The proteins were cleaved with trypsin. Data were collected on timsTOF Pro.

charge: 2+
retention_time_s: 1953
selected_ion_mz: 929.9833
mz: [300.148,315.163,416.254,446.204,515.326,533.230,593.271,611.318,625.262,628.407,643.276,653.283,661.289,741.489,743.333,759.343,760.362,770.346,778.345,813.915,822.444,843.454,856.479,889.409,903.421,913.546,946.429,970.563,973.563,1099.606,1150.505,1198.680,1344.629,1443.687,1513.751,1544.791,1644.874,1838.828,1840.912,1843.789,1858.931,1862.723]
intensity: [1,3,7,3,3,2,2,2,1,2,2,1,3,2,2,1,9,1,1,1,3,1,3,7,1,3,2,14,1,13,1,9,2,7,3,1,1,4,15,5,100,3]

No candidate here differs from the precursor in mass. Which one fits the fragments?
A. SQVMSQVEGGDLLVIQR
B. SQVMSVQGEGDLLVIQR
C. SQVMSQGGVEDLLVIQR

A. The b and y ion matches total 19 for A, 15 for B and 13 for C.

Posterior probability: 99%
Fragment ions: 416.254 y3; 515.326 y4; 628.407 y5; 741.489 y6; 913.546 y8; 970.563 y9; 1099.606 y10; 1198.680 y11; 1544.791 y14; 822.444 y15²⁺; 315.163 b3; 446.204 b4; 533.230 b5; 661.289 b6; 760.362 b7; 889.409 b8; 946.429 b9; 1344.629 b13; 1443.687 b14; 813.915 y15-NH3²⁺; 643.276 b6-H2O; 743.333 b7-NH3